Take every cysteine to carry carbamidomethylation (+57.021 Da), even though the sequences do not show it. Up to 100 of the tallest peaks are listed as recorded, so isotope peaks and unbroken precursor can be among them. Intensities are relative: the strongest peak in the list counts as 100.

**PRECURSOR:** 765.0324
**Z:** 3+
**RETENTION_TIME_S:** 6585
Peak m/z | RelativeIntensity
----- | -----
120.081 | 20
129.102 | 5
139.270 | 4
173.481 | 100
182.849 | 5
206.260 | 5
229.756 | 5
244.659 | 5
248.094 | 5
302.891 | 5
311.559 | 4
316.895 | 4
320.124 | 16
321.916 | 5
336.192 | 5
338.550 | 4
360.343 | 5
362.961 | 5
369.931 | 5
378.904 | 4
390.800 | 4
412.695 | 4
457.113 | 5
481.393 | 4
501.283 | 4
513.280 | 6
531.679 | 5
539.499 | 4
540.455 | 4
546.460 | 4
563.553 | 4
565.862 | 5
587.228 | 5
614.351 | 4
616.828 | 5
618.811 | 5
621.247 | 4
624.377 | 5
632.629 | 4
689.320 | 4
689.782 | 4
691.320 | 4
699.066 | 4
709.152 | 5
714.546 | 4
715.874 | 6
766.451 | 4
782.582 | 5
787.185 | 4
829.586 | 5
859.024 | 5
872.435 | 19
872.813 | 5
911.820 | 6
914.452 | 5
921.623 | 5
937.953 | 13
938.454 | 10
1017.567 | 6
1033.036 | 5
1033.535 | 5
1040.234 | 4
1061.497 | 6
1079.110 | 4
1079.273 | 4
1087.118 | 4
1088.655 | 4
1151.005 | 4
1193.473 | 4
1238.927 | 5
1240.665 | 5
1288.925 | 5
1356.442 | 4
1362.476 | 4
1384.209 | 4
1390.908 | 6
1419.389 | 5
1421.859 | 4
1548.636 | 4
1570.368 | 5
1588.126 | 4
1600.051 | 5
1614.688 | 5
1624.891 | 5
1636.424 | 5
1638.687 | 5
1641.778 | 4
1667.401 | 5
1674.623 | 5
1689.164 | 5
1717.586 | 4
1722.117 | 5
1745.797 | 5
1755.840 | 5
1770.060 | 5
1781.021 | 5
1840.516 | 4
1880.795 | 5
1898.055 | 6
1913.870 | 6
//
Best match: DGFVMGEGAGVLVM[Oxidation]ESLEHATK
Confidence in the match: 0.60
Peaks accounted for: imm(F) at 120.081, y1-H2O+ at 129.102, b3+ at 320.124, y17++ at 872.435, y8+ at 914.452, y18++ at 937.953, y18++ iso1 at 938.454, y9+ at 1061.497

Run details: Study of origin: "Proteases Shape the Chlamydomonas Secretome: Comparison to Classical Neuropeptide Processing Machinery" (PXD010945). Source organism: Chlamydomonas reinhardtii. Recorded for this sample: material: soluble secretome of mating gametes; extract: SDS-PAGE gel slice, tryptic digest. The digest was prepared with trypsin. Tandem mass spectra were obtained on Orbitrap Fusion by means of HCD fragmentation.